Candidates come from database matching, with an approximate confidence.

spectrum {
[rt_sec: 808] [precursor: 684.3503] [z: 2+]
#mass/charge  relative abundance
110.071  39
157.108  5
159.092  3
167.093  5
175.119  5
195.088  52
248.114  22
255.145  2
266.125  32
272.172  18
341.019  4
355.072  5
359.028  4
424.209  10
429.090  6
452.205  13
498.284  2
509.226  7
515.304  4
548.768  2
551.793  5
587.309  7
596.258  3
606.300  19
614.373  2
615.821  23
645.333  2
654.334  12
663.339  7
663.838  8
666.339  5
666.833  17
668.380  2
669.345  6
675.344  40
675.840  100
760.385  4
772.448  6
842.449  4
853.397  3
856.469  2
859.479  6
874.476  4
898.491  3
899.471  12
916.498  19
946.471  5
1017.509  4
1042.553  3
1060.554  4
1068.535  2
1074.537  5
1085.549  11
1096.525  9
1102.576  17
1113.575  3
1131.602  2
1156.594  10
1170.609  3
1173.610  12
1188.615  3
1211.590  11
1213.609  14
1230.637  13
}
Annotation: y1 +R 175.119 | y2 +P 272.172 | y4 +SR 515.304 | y5 +V 614.373 | y7 +SA 772.448 | y8 +S 859.479 | y9 +G 916.498 | y10 +W 1102.576 | y10 2+ 551.793 | y11 +A 1173.610 | y11 2+ 587.309 | y12 +G 1230.637 | y12 2+ 615.821 | b2 +HG 195.088 | b3 +A 266.125 | b4 +W 452.205 | b5 +G 509.226 | b6 +S 596.258 | b9 +SAV 853.397 | b11 +SR 1096.525 | b11 2+ 548.768 | y1-H2O 157.108 | y2-NH3 255.145 | y4-NH3 498.284 | y6-NH3 668.380 | y8-NH3 842.449 | y9-H2O 898.491 | y9-NH3 899.471 | y10-NH3 1085.549 | y11-NH3 1156.594 | y12-NH3 1213.609 | b3-H2O 248.114 | a2 167.093 | a4 424.209 | a11 1068.535 | precursor-H2O 2+ 675.344 | precursor-NH3 2+ 675.840 | immonium H 110.071 | immonium W 159.092
Best hit: HGAWGSSAVSRPR
Confidence: firm, 99%
Elemental formula: C58H90N22O17 | Calculated mass: 1366.6854 Da | Error: +0.5 ppm | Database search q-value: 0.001 | Taxon: Mus musculus | Order not shown by the fragments: S7-A8, S10-R11

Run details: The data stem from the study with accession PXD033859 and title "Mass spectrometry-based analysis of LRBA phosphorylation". Organism of origin: Mus musculus. Sample conditions: strain: HEK293T; extract: trypsin digest. Protease for the digest: trypsin. Run on Orbitrap Fusion Lumos.